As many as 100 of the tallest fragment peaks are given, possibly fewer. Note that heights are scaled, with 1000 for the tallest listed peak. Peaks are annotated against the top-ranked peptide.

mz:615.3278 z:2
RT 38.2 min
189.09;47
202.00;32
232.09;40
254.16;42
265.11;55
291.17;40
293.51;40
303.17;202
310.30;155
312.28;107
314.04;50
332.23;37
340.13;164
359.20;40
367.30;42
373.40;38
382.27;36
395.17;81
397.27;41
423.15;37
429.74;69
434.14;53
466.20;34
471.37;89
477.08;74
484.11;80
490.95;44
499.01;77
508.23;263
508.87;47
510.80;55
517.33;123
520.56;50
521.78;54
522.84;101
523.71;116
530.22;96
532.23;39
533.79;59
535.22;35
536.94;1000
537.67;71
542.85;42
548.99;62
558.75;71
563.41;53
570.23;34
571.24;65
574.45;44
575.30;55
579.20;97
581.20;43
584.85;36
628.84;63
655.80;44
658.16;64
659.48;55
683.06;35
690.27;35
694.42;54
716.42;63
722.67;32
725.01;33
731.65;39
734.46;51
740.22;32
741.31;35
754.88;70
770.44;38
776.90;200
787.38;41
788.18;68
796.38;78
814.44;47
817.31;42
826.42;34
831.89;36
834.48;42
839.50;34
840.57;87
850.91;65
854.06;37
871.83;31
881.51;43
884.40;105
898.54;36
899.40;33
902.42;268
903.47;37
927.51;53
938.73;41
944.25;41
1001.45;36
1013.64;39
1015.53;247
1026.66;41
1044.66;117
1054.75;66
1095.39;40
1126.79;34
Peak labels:
303.17: y2
310.30: b3-H2O
508.23: y8++
530.22: y4
787.38: y6
796.38: b7-H2O
814.44: b7
884.40: y7-H2O
902.42: y7
903.47: y7 iso1
927.51: b8
1015.53: y8
Best match: LTIS(fo)EQNIQR, 0.90
Mods: formylation on S4 | Chemical formula: C51H88N16O19 | Monoisotopic mass: 1228.6412 Da | Order taken from the database: L1-T2, E5-Q6, Q9-R10

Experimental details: organism=Homo sapiens. Enzyme used for proteolysis: trypsin. Fragment spectra were generated by CID and measured on LTQ Orbitrap Elite. Fragment tolerance: 0.5 m/z.